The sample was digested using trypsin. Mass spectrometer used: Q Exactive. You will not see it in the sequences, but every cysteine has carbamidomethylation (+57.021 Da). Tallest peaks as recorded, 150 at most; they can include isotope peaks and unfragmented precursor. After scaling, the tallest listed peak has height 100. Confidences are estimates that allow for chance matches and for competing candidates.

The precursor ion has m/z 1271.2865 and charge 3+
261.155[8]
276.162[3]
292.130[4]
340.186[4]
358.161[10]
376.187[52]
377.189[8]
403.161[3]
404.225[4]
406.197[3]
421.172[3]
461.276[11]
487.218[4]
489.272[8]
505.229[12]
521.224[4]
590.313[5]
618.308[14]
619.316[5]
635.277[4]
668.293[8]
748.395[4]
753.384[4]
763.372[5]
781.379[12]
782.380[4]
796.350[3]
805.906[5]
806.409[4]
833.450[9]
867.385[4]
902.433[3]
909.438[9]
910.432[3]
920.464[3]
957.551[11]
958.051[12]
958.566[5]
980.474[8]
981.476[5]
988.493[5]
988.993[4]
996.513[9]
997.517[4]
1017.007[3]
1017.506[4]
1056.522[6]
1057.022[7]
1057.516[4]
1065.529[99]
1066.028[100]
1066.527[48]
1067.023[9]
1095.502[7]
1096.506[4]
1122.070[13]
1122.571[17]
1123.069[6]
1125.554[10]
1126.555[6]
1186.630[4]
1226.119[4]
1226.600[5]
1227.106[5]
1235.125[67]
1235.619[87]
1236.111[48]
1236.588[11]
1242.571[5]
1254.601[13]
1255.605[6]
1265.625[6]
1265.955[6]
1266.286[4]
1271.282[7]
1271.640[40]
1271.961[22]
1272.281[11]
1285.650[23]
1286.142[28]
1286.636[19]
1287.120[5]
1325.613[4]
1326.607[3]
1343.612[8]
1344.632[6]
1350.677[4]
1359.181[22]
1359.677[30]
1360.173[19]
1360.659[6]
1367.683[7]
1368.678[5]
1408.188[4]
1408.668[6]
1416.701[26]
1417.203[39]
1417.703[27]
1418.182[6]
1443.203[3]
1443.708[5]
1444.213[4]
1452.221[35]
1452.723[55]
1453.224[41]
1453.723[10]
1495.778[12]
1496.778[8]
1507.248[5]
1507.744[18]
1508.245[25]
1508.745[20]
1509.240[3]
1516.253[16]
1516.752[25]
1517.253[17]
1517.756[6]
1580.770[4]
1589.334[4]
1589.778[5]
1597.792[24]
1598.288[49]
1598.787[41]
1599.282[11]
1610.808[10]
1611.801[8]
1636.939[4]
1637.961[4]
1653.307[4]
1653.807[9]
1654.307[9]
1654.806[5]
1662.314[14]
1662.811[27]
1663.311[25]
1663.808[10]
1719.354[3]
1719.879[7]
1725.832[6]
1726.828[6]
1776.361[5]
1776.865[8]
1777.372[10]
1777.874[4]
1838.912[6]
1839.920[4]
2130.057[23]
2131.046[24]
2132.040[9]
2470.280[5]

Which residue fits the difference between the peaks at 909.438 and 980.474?
Observed difference: 71.036. Matching residue: alanine (A). Residue mass: 71.037.

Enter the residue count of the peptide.
A total of 32 residues.

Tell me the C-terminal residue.
Arginine (R).

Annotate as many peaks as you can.
y2 +TR (276.162); y3 +Q (404.225); y7 (833.450); y8 +Y (996.513); y9 +E (1125.554); y10 +E (1254.601); y11 +L (1367.683); y12 +K (1495.778); y12(2+) (748.395); y13 +D (1610.808); y13(2+) (805.906); y14 +D (1725.832); y15 +L (1838.912); y16(2+) +H (988.493); y17(2+) +G (1017.007); y18 +P (2130.057); y18(2+) (1065.529); y19(2+) +I (1122.070); y21(2+) +PE (1235.125); y22(2+) +T (1285.650); y23(2+) +F (1359.181); y24(2+) +D (1416.701); y25(2+) +A (1452.221); y26(2+) +Q (1516.253); y28(2+) +EY (1662.314); y30(2+) +DI (1776.361); b2 +LF (261.155); b3 +D (376.187); b4 +I (489.272); b5 +E (618.308); b6 +Y (781.379); b7 +Q (909.438); b8 +A (980.474); b9 +D (1095.502); b10 +F (1242.571); b11 +T (1343.612); b24(2+) (1408.668); y10-18 (1236.588); y18-18(2+) (1056.522); y21-18(2+) (1226.119); y21-17(2+) (1226.600); y25-18(2+) (1443.203); y26-18(2+) (1507.248); y26-17(2+) (1507.744); y28-18(2+) (1653.307); y28-17(2+) (1653.807); b6-18 (763.372); b11-18 (1325.613); a4 (461.276); a5 (590.313); a6 (753.384); p-17(3+) (1265.625); p(3+) (1271.282); int. YQ (292.130); int. PEI (340.186); int. DIE (358.161); int. EYQ-18 (403.161); int. IEY (406.197); int. EYQ (421.172); int. FDIE (505.229); int. DIEY (521.224); int. PGHLDD (635.277); b3 iso1 (377.189); b5 iso1 (619.316); b6 iso1 (782.380); y13(2+) iso1 (806.409); b7 iso1 (910.432); b8 iso1 (981.476); y16(2+) iso1 (988.993); y8 iso1 (997.517); y17(2+) iso1 (1017.506); y18-18(2+) iso1 (1057.022); y18-18(2+) iso2 (1057.516); y18(2+) iso1 (1066.028); y18(2+) iso2 (1066.527); y18(2+) iso3 (1067.023); b9 iso1 (1096.506); y19(2+) iso1 (1122.571); y19(2+) iso2 (1123.069); y9 iso1 (1126.555); y21-17(2+) iso1 (1227.106); y21(2+) iso1 (1235.619); y21(2+) iso2 (1236.111); y10 iso1 (1255.605); p-17(3+) iso1 (1265.955); p-17(3+) iso2 (1266.286); y22(2+) iso1 (1286.142); y22(2+) iso2 (1286.636); y22(2+) iso3 (1287.120); b11-18 iso1 (1326.607); b11 iso1 (1344.632); y23(2+) iso1 (1359.677); y23(2+) iso2 (1360.173); y23(2+) iso3 (1360.659); y11 iso1 (1368.678); y24(2+) iso1 (1417.203); y24(2+) iso2 (1417.703); y24(2+) iso3 (1418.182); y25-18(2+) iso1 (1443.708); y25-18(2+) iso2 (1444.213); y25(2+) iso1 (1452.723); y25(2+) iso2 (1453.224); y25(2+) iso3 (1453.723); y12 iso1 (1496.778); y26-17(2+) iso1 (1508.245); y26-17(2+) iso2 (1508.745); y26-17(2+) iso3 (1509.240); y26(2+) iso1 (1516.752); y26(2+) iso2 (1517.253); y26(2+) iso3 (1517.756); y13 iso1 (1611.801); y28-17(2+) iso1 (1654.307); y28-17(2+) iso2 (1654.806); y28(2+) iso1 (1662.811); y28(2+) iso2 (1663.311); y28(2+) iso3 (1663.808); y14 iso1 (1726.828); y30(2+) iso1 (1776.865); y30(2+) iso2 (1777.372); y30(2+) iso3 (1777.874); y15 iso1 (1839.920); y18 iso1 (2131.046); y18 iso2 (2132.040)

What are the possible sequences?
LFDIEYQADFTPEIPGHLDDKLEEYSQTLQTR (0.99)